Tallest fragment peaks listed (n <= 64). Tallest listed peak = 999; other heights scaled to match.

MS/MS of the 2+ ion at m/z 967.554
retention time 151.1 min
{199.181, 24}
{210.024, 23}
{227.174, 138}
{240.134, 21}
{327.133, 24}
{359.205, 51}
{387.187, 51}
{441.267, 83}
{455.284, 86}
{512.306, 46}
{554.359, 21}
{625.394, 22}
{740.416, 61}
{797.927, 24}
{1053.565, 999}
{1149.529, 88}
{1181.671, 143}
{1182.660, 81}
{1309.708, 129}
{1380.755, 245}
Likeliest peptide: LLIDVAQKPELLNQPSR
Match confidence: 0.55
Alternatives: LLVEVAQKPELLNQPSR, 0.45
The evidence is split between these peptides.
Precursor neutral mass: 1933.093 Da
Explained peaks (top candidate): y3+ (359.205), y9+ (1053.565), y10+ (1181.671), y11+ (1309.708), y12+ (1380.755), y13++ (740.416), y14++ (797.927), b2+ (227.174), b4+ (455.284), b5+ (554.359), b6+ (625.394), a2+ (199.181), LIDV internal (441.267)

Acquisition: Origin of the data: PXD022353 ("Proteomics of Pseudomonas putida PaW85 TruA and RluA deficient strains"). Species: Pseudomonas putida KT2440. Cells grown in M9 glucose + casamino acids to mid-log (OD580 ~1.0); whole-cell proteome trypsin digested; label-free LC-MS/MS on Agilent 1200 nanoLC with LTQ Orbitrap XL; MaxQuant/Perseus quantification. Sample conditions: strain: PaW85 (KT2440 isogenic); material: whole cells; genotype: rluA deletion; medium: M9 glucose + casamino acids; time: mid-log phase. The proteins had been digested by trypsin. Source instrument: LTQ Orbitrap XL.